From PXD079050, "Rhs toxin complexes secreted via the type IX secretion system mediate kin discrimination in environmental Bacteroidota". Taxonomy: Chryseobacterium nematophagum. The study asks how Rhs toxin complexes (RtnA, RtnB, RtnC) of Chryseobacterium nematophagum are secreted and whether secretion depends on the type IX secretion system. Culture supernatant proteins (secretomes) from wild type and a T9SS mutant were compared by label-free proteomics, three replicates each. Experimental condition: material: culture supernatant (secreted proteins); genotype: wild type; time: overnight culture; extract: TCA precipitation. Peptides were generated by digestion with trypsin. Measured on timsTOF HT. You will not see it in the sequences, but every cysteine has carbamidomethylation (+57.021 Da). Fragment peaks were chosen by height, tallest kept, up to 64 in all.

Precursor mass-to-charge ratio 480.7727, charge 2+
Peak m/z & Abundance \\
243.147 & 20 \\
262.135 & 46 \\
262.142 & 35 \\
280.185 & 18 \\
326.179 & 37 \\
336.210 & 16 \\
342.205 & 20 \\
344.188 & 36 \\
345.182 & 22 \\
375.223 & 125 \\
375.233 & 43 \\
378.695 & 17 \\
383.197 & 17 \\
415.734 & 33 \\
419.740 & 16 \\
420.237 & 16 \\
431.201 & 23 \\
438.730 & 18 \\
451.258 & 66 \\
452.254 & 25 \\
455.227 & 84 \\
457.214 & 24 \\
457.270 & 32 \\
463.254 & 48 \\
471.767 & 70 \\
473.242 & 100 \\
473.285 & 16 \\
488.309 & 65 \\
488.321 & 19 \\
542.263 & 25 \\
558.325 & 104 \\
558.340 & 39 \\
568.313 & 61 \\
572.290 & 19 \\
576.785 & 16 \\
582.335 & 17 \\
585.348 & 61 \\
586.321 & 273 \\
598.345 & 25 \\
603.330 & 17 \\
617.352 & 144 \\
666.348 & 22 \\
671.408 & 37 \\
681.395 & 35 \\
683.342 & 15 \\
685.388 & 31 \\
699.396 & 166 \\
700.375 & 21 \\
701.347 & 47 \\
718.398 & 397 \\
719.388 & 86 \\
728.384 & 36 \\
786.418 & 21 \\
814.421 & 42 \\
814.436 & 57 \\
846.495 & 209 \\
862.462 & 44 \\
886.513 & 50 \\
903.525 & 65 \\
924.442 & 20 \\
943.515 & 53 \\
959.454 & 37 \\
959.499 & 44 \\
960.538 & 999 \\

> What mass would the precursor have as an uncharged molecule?
It comes to 959.531 Da, via (m/z − 1.00728) × 2.

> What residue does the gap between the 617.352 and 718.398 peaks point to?
It works out to 101.046, which fits threonine (T) (residue mass 101.048).

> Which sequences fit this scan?
1) GGKTEIIDK 99%

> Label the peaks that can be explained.
ion	m/z
b3	243.147
y2	262.142
b4-H2O	326.179
internal IID	342.205
b4	344.188
y3	375.223
y8^2+	452.254
b5-H2O	455.227
precursor-H2O^2+	471.767
b5	473.242
y4	488.309
a6	558.325
b6-H2O	568.313
b6	586.321
y5	617.352
a7	671.408
b7-H2O	681.395
b7	699.396
y6-H2O	700.375
y6	718.398
b8	814.436
y7	846.495
y8	903.525
precursor	960.538

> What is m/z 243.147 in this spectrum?
Peak at m/z 243.147, assigned b3: the first 3 residues (GGK), charge 1+.

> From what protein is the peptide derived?
RHS repeat-associated core domain-containing protein (D1632_15395, A0A3M7L9P9), residues 1038 to 1046.

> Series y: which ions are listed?
y2, y3, y4, y5, y6, y7 and y8.

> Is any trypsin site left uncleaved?
The number of missed sites is 1: after K3.